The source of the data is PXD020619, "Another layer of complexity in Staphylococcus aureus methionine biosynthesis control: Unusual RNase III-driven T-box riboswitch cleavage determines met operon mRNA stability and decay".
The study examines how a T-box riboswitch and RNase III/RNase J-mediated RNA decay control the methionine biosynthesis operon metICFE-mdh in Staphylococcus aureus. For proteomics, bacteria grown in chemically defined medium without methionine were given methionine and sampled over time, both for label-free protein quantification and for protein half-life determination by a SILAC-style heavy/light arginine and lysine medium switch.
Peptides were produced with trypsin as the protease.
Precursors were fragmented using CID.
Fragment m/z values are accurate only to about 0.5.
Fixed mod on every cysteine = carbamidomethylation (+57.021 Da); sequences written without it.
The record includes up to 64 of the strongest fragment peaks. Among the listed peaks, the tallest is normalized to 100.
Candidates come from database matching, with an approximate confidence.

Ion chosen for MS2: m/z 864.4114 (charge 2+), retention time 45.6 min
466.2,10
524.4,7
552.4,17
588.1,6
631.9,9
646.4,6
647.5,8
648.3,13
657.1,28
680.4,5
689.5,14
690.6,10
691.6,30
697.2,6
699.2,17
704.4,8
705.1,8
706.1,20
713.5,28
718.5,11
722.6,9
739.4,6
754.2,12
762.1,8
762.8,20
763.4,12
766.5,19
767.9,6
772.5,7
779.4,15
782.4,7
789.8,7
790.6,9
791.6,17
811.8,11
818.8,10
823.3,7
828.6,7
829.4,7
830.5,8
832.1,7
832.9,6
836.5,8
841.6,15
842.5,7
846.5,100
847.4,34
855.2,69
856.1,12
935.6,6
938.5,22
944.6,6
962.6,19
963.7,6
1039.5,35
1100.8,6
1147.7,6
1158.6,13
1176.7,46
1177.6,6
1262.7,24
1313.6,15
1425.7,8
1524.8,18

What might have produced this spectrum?
GLMIHHTGDANDYVGK
Confidence: 0.99

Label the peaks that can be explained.
466.2 is y4 | 524.4 is a5 | 552.4 is b5 | 631.9 is b12++ | 648.3 is y12-H2O++ | 689.5 is b6 | 713.5 is b13++ | 766.5 is y7 | 772.5 is b7-H2O | 779.4 is y14++ | 790.6 is b7 | 791.6 is b15++ | 830.5 is b8-NH3 | 855.2 is precursor-H2O++ | 938.5 is y9 | 944.6 is b9-H2O | 962.6 is b9 | 963.7 is b9 isotope | 1039.5 is y10 | 1147.7 is b11 | 1158.6 is y11-H2O | 1176.7 is y11 | 1177.6 is y11 isotope | 1262.7 is b12 | 1313.6 is y12 | 1425.7 is b13 | 1524.8 is b14